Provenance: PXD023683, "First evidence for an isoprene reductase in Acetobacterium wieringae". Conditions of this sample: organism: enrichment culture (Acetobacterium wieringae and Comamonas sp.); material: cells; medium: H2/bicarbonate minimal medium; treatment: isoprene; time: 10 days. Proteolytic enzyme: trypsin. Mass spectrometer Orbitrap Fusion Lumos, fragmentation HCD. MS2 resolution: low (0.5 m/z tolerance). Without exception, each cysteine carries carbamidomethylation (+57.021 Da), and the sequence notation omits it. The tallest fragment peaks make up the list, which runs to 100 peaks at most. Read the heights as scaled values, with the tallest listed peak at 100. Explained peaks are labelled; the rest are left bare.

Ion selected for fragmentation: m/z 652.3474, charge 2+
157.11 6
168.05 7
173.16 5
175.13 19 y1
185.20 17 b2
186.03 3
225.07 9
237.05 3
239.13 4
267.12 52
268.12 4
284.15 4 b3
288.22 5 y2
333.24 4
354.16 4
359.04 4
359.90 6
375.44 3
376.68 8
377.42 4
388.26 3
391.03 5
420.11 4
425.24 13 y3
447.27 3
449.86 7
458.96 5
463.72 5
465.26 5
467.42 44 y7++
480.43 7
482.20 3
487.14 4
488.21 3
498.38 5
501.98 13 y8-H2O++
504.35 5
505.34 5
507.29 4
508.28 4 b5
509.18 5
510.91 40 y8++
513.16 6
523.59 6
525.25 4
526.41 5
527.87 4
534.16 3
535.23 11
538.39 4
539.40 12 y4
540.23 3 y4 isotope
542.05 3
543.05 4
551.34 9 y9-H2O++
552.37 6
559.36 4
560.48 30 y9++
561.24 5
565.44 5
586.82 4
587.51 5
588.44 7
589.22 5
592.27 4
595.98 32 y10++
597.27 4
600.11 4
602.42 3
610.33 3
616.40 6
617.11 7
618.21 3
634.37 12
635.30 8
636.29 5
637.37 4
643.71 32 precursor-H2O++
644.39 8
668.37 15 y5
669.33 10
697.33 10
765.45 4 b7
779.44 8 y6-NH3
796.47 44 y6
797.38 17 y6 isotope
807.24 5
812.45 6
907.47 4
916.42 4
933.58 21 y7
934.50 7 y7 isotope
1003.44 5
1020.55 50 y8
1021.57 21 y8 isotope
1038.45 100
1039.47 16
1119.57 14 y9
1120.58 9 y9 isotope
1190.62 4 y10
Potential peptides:
- LAVSHQENHIR | 99%
Mods: none
Molecular formula: C55H90N20O17
Calculated monoisotopic mass: 1302.6793 Da
Measured neutral mass: 1302.680 Da
Residues whose order the peaks leave open: none